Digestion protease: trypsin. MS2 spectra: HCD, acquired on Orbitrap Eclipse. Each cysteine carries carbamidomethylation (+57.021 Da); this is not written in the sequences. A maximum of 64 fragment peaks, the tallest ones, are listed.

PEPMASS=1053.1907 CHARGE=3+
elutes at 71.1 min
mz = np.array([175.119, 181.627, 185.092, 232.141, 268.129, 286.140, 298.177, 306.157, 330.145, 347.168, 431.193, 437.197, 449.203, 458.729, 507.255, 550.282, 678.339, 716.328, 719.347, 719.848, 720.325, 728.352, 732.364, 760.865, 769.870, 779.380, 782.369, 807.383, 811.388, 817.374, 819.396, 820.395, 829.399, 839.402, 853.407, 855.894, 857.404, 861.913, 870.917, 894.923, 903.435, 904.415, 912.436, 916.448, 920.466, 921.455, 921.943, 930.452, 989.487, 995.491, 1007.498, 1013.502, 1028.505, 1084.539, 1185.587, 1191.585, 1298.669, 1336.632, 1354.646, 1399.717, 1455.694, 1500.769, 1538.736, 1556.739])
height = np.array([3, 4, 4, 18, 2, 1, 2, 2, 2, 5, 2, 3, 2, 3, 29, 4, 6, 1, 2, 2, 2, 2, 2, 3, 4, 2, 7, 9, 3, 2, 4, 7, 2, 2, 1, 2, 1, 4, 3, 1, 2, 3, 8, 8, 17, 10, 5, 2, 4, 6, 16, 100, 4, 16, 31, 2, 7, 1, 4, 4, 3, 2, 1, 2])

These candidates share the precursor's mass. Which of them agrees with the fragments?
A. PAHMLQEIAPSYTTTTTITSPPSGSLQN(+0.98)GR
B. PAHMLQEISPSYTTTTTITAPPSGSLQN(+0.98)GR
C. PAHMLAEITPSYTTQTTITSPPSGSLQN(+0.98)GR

B fits best. The matched b and y ions number 15 for A, 28 for B and 12 for C.

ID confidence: 99%
Annotation: 175.119: y1 | 232.141: y2 | 347.168: y3 | 732.364: y7 | 819.396: y8 | 916.448: y9 | 458.729: y9^2+ | 1013.502: y10 | 507.255: y10^2+ | 1084.539: y11 | 1185.587: y12 | 1298.669: y13 | 1399.717: y14 | 1500.769: y15 | 306.157: b3 | 437.197: b4 | 550.282: b5 | 678.339: b6 | 807.383: b7 | 920.466: b8 | 1007.498: b9 | 1191.585: b11 | 1354.646: b12 | 1455.694: b13 | 728.352: b13^2+ | 1556.739: b14 | 829.399: b15^2+ | 930.452: b17^2+ | 330.145: y3-17 | 995.491: y10-18 | 903.435: b8-17 | 989.487: b9-18 | 1336.632: b12-18 | 719.347: b13-18^2+ | 1538.736: b14-18 | 769.870: b14-18^2+ | 820.395: b15-18^2+ | 870.917: b16-18^2+ | 1028.505: b19-18^2+ | 185.092: internal SP | 298.177: internal ISP | 449.203: internal PSYT | 719.848: b13-18^2+ isotope